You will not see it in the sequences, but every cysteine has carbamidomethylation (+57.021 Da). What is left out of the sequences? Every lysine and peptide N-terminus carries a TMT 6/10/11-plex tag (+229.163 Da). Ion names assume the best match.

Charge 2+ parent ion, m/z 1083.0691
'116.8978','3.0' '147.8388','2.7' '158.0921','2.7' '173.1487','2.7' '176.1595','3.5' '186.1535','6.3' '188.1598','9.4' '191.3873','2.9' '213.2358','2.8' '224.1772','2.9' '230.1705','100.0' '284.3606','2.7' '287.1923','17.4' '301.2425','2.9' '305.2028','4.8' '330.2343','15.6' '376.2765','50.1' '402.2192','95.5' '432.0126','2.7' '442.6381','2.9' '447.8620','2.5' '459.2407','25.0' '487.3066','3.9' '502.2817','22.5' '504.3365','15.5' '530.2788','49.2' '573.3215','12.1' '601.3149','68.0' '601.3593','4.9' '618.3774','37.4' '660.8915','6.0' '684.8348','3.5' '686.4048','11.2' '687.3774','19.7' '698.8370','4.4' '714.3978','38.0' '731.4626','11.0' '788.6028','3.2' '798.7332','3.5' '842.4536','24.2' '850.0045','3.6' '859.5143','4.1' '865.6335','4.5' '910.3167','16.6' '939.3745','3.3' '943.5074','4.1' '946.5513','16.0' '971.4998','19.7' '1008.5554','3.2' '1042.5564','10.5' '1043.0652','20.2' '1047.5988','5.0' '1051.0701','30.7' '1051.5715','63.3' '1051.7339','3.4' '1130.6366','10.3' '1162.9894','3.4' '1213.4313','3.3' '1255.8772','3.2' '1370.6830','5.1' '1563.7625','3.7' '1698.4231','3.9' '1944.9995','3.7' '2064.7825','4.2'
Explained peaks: 376.28 [y1 +K], 504.34 [y2 +Q], 618.38 [y3 +N], 731.46 [y4 +I], 859.51 [y5 +Q], 946.55 [y6 +S], 1047.60 [y7 +T], 287.19 [b1 +G], 402.22 [b2 +D], 459.24 [b3 +G], 530.28 [b4 +A], 601.31 [b5 +A], 714.40 [b6 +L], 842.45 [b7 +Q], 971.50 [b8 +E], 487.31 [y2-NH3], 1130.64 [y8-CH4SO], 1370.68 [b12-CH4SO], 502.28 [a4], 573.32 [a5], 686.40 [a6], 943.51 [a8], 1051.07 [precursor-CH4SO++], 230.17 [cleaved tag], 1051.57 [precursor-CH4SO++ isotope]
Shortlist:
#1 GDGAALQEM(ox)TSQINQK (very high, 99%)
Molecular formula: C84[13C]8H155N23[15N]2O32S; Monoisotopic mass: 2164.1200 Da; Mass error: +1.7 ppm; Bonds covered: 15 of 15; Taxon: Mus musculus; Precursor neutral mass: 2164.124 Da

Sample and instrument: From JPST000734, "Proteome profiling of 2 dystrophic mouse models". Species of origin: Mus musculus. Sample conditions: strain: C57BL/6 background; material: tibialis anterior muscle; health: mixed: healthy and Duchenne muscular dystrophy models; time: 16 weeks of age; multiplexed genotypes: wild type, mdx, mdx52 (3 mice each); fraction: IEF fraction 34. Protease: trypsin. Instrument and fragmentation method: Q Exactive, HCD.